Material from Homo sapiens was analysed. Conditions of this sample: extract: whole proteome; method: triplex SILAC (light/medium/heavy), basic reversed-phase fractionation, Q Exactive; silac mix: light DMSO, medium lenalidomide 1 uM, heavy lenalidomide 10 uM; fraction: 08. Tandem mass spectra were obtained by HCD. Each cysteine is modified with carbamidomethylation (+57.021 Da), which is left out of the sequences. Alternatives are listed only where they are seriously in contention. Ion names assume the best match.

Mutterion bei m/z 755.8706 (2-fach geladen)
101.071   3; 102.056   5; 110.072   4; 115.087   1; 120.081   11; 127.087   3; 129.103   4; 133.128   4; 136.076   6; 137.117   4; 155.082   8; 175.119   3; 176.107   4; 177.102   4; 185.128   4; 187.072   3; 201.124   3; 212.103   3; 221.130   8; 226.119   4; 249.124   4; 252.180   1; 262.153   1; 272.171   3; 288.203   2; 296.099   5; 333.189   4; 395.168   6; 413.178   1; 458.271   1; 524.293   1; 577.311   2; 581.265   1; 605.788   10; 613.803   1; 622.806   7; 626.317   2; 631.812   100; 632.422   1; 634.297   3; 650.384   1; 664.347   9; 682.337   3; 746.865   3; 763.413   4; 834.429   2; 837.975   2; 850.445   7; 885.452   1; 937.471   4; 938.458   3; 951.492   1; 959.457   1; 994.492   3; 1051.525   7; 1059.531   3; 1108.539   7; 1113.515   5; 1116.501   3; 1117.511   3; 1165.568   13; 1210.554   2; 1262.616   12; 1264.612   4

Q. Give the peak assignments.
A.
175.119  y1
262.153  y2
333.189  y3
577.311  y5
664.347  y6
763.413  y7
850.445  y8
937.471  y9
994.492  y10
1051.525  y11
1108.539  y12
1165.568  y13
1262.616  y14
631.812  y14^2+
682.337  y15^2+
249.124  b2
622.806  y14-18^2+
221.130  a2
746.865  p-18^2+
127.087  internal PG-28
155.082  internal PG
185.128  internal IA
212.103  internal PGG
413.178  internal PGGGGS
120.081  imm F

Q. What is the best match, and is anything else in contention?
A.
* FTPGGGGSSVSMIASR 0.99

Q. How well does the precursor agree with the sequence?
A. m/z (calc) = 755.8696; error = +1.4 ppm.

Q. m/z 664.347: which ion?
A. At m/z 664.347 the ion is y6, which denotes the last 6 residues (SMIASR), charge 1+.

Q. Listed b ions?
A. b2.

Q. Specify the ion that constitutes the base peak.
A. That peak, m/z 631.812, is y14^2+: the last 14 residues (PGGGGSSVSMIASR), charge 2+.